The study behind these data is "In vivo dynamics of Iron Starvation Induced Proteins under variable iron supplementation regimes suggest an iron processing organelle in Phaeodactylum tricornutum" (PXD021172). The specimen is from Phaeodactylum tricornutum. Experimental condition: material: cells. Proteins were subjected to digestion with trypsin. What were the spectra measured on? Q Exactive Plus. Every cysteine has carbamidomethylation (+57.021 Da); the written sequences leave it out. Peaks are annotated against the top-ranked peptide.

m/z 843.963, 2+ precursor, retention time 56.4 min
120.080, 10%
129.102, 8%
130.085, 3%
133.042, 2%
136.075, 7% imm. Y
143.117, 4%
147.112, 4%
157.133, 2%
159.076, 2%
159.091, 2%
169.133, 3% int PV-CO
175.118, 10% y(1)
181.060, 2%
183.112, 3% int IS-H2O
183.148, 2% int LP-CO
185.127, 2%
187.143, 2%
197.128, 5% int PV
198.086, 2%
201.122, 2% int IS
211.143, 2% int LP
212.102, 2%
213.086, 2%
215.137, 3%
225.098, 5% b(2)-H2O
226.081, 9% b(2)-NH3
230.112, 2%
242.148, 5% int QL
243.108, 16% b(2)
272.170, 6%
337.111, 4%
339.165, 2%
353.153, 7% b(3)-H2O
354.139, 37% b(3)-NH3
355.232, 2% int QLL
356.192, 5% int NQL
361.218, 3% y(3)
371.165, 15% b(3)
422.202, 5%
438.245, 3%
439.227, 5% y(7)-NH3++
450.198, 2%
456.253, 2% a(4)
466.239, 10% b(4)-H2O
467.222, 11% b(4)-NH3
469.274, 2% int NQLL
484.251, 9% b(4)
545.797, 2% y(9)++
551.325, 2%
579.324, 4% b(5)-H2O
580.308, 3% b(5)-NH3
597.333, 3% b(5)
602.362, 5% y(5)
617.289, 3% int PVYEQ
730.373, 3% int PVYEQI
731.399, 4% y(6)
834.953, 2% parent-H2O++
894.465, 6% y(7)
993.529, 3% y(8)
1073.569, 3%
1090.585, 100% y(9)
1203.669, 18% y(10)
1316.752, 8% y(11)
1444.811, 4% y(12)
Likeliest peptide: QNQLLPVYEQISVR
ID confidence: 0.99
Theoretical neutral mass: 1685.9101 Da
Intensity explained: 82%
Protein: Biotin carboxylase (ACC2, B7GEB5)
Measured neutral mass: 1685.911 Da